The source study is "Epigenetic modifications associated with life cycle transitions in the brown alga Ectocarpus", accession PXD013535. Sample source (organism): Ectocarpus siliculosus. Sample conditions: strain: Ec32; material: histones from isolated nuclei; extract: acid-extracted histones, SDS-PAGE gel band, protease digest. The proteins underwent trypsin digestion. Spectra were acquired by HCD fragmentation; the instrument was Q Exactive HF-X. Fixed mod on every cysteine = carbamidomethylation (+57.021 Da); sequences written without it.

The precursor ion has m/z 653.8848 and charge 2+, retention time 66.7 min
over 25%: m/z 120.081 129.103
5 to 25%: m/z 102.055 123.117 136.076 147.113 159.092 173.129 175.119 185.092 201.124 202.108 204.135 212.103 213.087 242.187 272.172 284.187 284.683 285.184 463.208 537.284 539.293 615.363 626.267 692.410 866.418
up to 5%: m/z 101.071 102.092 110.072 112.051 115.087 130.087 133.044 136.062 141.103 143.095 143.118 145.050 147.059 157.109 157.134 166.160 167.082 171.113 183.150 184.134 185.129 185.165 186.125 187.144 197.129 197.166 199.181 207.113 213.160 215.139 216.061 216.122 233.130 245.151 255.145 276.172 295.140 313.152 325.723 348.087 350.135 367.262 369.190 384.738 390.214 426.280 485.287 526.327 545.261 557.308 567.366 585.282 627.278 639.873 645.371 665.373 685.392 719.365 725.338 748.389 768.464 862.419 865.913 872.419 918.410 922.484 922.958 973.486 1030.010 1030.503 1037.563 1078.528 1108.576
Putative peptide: RLPLPDVPFPR, probability 90%
Calculated mass: 1305.7557 Da
Precursor mass error: -0.5 ppm
Bond coverage: 3 of 10
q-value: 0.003
From protein: PX domain-containing protein (Esi_0041_0139, D8LMX4)
Residues: 38-48
Residues the ladder does not order: R1-D6, V7-F9
Annotated peaks: {"immonium F": 120.081, "y5": 615.363, "b6": 692.410, "y1": 175.119, "y2": 272.172, "prec-17^2+": 645.371, "y2-17": 255.145, "y1-18": 157.109}